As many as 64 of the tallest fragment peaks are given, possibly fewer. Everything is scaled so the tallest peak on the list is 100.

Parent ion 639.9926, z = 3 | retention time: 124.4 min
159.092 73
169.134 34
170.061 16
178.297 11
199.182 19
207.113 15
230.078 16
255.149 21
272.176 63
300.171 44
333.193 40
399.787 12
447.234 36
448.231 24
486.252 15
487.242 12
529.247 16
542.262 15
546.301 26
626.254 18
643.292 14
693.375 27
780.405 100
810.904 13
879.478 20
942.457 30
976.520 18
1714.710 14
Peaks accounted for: y2 +WK = 333.193 | y3 +N = 447.234 | y4 +V = 546.301 | y5 +F = 693.375 | y6 +S = 780.405 | y7 +V = 879.478 | y8 +P = 976.520 | b2 +WL = 300.171 | b3 +W = 486.252 | b7 = 942.457 | a2 = 272.176 | int ND = 230.078 | W immonium = 159.092
Assignment: WLWLNDNPVSFVNWK
Chance of being right: 0.99
Elemental formula: C94H128N22O22
Error: -0.7 ppm
Matched intensity: 67%
Cleavages seen: 9 of 14
Species: Mus musculus
Residues whose order the peaks leave open: W1-L2, L4-N7, W14-K15

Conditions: Organism: Mus musculus. Digested with trypsin. The mass spectrometer used was Orbitrap Exploris 480, with HCD as the fragmentation method.